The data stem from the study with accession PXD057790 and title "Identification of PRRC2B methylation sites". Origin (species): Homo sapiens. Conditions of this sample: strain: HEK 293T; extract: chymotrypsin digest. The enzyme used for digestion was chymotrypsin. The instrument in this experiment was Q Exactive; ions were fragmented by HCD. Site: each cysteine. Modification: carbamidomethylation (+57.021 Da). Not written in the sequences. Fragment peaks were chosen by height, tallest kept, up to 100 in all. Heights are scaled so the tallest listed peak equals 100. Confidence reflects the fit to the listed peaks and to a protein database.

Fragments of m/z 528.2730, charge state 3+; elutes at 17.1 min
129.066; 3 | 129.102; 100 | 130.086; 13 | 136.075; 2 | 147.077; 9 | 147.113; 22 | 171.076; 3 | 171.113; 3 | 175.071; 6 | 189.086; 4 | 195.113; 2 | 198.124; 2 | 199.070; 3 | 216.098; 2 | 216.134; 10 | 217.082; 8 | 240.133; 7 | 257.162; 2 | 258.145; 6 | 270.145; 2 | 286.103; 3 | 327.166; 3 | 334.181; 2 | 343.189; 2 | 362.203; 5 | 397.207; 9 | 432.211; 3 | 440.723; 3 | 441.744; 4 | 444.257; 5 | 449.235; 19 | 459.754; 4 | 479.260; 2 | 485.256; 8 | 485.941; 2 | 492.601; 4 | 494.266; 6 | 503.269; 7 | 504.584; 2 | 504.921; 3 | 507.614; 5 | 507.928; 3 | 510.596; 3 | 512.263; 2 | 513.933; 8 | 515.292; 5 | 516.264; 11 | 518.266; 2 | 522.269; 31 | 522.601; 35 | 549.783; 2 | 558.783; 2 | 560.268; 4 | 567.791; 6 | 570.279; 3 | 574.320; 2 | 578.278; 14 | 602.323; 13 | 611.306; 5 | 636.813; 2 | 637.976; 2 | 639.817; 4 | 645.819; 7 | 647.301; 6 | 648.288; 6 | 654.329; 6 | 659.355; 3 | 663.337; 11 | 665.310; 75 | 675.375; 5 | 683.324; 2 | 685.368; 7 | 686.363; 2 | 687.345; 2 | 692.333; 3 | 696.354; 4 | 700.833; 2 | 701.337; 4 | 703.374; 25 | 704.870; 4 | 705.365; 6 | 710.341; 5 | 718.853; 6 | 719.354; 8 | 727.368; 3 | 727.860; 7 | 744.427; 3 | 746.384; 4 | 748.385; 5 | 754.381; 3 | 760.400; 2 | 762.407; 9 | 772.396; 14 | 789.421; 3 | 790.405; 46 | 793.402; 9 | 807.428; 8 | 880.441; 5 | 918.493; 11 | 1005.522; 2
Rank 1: SSLRASTSKSESSQK 0.99
Modified residues: none
Elemental formula: C62H111N21O27
Calculated mass: 1581.7958 Da
Backbone bonds with an ion: 12 of 14
Protein: Small ribosomal subunit protein eS6 (RPS6, P62753)
Measured neutral mass: 1581.797 Da
Fragment assignments: 129.102 [y1-H2O+] | 130.086 [y1-NH3+] | 147.077 [a2+] | 147.113 [y1+] | 171.076 [ST-H2O internal] | 175.071 [b2+] | 189.086 [ST internal] | 198.124 [SK-H2O internal] | 199.070 [SE-H2O internal] | 216.098 [SQ internal] | 216.134 [SK internal] | 217.082 [SE internal] | 257.162 [y2-H2O+] | 258.145 [y2-NH3+] | 270.145 [b3-H2O+] | 343.189 [b7-H2O++] | 362.203 [y3+] | 397.207 [y7++] | 432.211 [y4-NH3+] | 440.723 [y8++] | 444.257 [b4+] | 449.235 [y4+] | 459.754 [b9++] | 494.266 [b10-H2O++] | 503.269 [b10++] | 515.292 [b5+] | 522.269 [prec-H2O+++] | 522.601 [prec-NH3+++] | 558.783 [b11-H2O++] | 560.268 [y5-H2O+] | 567.791 [b11++] | 570.279 [y11++] | 578.278 [y5+] | 602.323 [b6+] | 611.306 [b12++] | 639.817 [y12-NH3++] | 645.819 [b13-H2O++] | 647.301 [y6-H2O+] | 648.288 [y6-NH3+] | 665.310 [y6+] | 675.375 [a7+] | 685.368 [b7-H2O+] | 696.354 [y13-NH3++] | 703.374 [b7+] | 704.870 [y13++] | 705.365 [y13++ isotope] | 710.341 [b14-NH3++] | 718.853 [b14++] | 719.354 [b14++ isotope] | 748.385 [y14++] | 762.407 [a8+] | 772.396 [b8-H2O+] | 790.405 [b8+] | 793.402 [y7+] | 880.441 [y8+] | 918.493 [b9+] | 1005.522 [b10+]